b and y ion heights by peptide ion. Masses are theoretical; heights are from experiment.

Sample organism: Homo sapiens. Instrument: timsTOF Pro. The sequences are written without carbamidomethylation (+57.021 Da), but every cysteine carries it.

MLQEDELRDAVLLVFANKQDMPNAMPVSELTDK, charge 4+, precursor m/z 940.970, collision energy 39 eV
396.211: 36 <y7++>; 444.737: 84 <y8++>; 502.233: 46 <b4>; 510.258: 48 <y9++>; 601.280: 47 <b10++>; 617.260: 17 <b5>; 650.814: 41 <b11++>; 651.324: 71 <y12++>
692.346: 19 <y6>; 707.356: 51 <b12++>; 716.844: 25 <y13++>; 763.898: 100 <b13++>; 791.415: 27 <y7>; 813.432: 34 <b14++>; 888.467: 66 <y8>; 902.434: 30 <y16++>
994.974: 36 <y18++>; 1015.488: 44 <b8>; 1019.508: 16 <y9>; 1068.509: 45 <y19++>; 1090.545: 11 <y10>; 1118.043: 38 <y20++>; 1165.096: 41 <b20++>; 1201.552: 32 <b10>
1204.588: 27 <y11>; 1230.617: 63 <b21++>; 1231.127: 51 <y22++>; 1300.620: 10 <b11>; 1301.641: 25 <y12>; 1371.683: 45 <b24++>

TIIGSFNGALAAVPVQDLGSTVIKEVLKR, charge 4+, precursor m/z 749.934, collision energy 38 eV
492.832: 63 <y8++>; 515.366: 18 <y4>; 615.382: 52 <y11++>; 619.345: 42 <b6>; 644.409: 27 <y5>; 671.924: 21 <y12++>; 729.438: 38 <y13++>; 772.504: 37 <y6>
790.409: 42 <b8>; 793.467: 43 <y14++>; 843.001: 37 <y15++>; 861.446: 16 <b9>; 885.588: 27 <y7>; 891.528: 100 <y16++>; 941.062: 37 <y17++>; 974.531: 34 <b10>
976.581: 42 <y18++>; 984.656: 33 <y8>; 1068.641: 52 <y20++>; 1116.605: 25 <b12>; 1172.736: 40 <y10>; 1229.758: 32 <y11>

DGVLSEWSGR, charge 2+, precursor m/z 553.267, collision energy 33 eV
272.124: 82 <b3>; 319.172: 64 <y3>; 505.252: 68 <y4>; 634.294: 63 <y5>; 721.326: 100 <y6>; 834.410: 61 <y7>; 933.479: 6 <y8>; 990.500: 23 <y9>

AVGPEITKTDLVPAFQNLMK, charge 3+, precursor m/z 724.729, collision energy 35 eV
474.752: 88 <y8++>; 505.280: 57 <y4>; 524.286: 66 <y9++>; 563.311: 95 <b11++>; 567.314: 54 <b6>; 780.407: 42 <y6>; 851.444: 43 <y7>; 891.475: 100 <b17++>
897.504: 47 <b9>; 948.497: 88 <y8>; 973.027: 96 <y17++>; 1001.538: 51 <y18++>; 1013.538: 43 <b19++>; 1047.566: 48 <y9>; 1125.615: 21 <b11>; 1224.683: 55 <b12>

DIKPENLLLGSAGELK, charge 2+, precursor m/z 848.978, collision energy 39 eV
583.309: 94 <b5>; 661.352: 94 <y7>; 774.436: 13 <y8>; 810.436: 45 <b7>; 887.520: 51 <y9>; 923.520: 64 <b8>; 1340.742: 100 <y13>

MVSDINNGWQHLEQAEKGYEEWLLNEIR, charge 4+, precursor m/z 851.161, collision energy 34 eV
433.175: 100 <b4>; 531.289: 59 <y4>; 546.259: 38 <b5>; 644.373: 70 <y5>; 660.302: 63 <b6>; 943.536: 61 <y7>; 1129.066: 77 <y18++>; 1201.621: 43 <y9>

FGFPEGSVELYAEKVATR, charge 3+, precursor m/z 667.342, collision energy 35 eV
205.097: 45 <b2>; 347.204: 34 <y3>; 352.166: 43 <b3>; 446.272: 52 <y4>; 449.218: 66 <b4>; 469.259: 86 <y8++>; 574.367: 39 <y5>; 683.372: 27 <y12++>
703.410: 41 <y6>; 711.883: 86 <y13++>; 722.314: 32 <b7>; 774.447: 42 <y7>; 776.404: 100 <y14++>; 824.931: 89 <y15++>; 898.465: 10 <y16++>; 937.510: 34 <y8>
1050.594: 23 <y9>; 1179.637: 34 <y10>; 1278.705: 26 <y11>; 1422.759: 14 <y13>

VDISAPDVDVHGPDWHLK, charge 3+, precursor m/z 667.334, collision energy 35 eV
215.103: 45 <b2>; 260.197: 48 <y2>; 397.256: 15 <y3>; 603.293: 65 <b12++>; 651.820: 100 <b13++>; 709.347: 57 <y12++>; 757.873: 84 <y13++>; 793.392: 34 <y14++>
795.415: 31 <y6>; 836.908: 47 <y15++>; 852.436: 41 <y7>; 950.963: 55 <y17++>; 989.495: 39 <y8>; 1088.564: 35 <y9>; 1203.591: 33 <y10>

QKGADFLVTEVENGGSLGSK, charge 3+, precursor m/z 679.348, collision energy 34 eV
291.166: 72 <y3>; 430.237: 100 <b8++>; 491.282: 91 <y5>; 545.282: 58 <b10++>; 548.304: 92 <y6>; 589.288: 78 <y12++>; 605.325: 88 <y7>; 647.315: 78 <b6>
695.365: 20 <y14++>; 719.368: 67 <y8>; 760.399: 75 <b7>; 826.412: 38 <y16++>; 848.411: 89 <y9>; 859.467: 65 <b8>; 947.479: 53 <y10>; 960.515: 38 <b9>
1076.522: 93 <y11>; 1089.557: 34 <b10>; 1177.570: 53 <y12>

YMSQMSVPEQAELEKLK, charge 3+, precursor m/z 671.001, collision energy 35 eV
260.197: 26 <y2>; 382.143: 66 <b3>; 388.292: 43 <y3>; 415.753: 69 <y7++>; 517.334: 40 <y4>; 592.830: 92 <y10++>; 630.419: 35 <y5>; 641.242: 24 <b5>
759.461: 28 <y6>; 827.343: 40 <b7>; 830.498: 100 <y7>; 858.945: 49 <y15++>; 958.557: 36 <y8>; 1184.652: 69 <y10>; 1283.721: 63 <y11>

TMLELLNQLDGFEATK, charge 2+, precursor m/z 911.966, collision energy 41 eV
233.095: 27 <b2>; 248.160: 90 <y2>; 319.198: 34 <y3>; 346.180: 59 <b3>; 448.240: 25 <y4>; 475.222: 100 <b4>; 588.306: 68 <b5>; 595.309: 7 <y5>
652.330: 65 <y6>; 701.390: 54 <b6>; 767.357: 41 <y7>; 815.433: 47 <b7>; 880.441: 45 <y8>; 943.492: 57 <b8>; 1008.500: 48 <y9>; 1056.576: 26 <b9>
1122.543: 40 <y10>; 1235.627: 57 <y11>; 1348.711: 6 <y12>; 1477.753: 6 <y13>; 1504.735: 19 <b13>

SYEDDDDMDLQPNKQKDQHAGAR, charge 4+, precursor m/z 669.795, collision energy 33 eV
374.215: 65 <y4>; 511.274: 92 <y5>; 639.332: 57 <y6>; 853.440: 92 <y15++>; 882.454: 100 <y8>; 1349.703: 38 <y12>